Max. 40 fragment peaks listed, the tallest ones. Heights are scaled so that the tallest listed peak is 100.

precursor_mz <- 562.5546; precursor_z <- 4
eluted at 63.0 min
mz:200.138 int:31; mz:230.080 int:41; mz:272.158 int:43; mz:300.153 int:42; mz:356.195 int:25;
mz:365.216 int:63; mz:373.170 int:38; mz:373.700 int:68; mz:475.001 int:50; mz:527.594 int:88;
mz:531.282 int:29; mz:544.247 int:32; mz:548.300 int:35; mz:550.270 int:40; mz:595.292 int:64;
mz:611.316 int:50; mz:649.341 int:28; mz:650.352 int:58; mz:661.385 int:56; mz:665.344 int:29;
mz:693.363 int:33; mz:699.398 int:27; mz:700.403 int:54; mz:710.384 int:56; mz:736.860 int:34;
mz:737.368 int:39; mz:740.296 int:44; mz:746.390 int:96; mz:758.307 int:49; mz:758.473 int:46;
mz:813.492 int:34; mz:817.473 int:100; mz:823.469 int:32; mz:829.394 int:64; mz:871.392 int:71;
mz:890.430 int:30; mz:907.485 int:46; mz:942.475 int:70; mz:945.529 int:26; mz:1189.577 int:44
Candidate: (cam)-LEAELAAHEPAIQGVLDTGKK, probability 20%; alternatively LE(cam)AELAAHEPAIQGVLDTGKK, probability 10%
Too few site-determining ions to place the modification firmly.
Observed mass: 2246.189 Da
Identified fragments for the first candidate: 548.30 [y5+], 661.39 [y6+], 817.47 [y8+], 945.53 [y9+], 300.15 [b2+], 1189.58 [b11+], 595.29 [b11++], 272.16 [a2+]

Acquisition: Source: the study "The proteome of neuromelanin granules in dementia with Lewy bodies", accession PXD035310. Sample origin: Homo sapiens. Digestion enzyme: trypsin. Fragmentation by HCD; spectra measured on Orbitrap Fusion Lumos.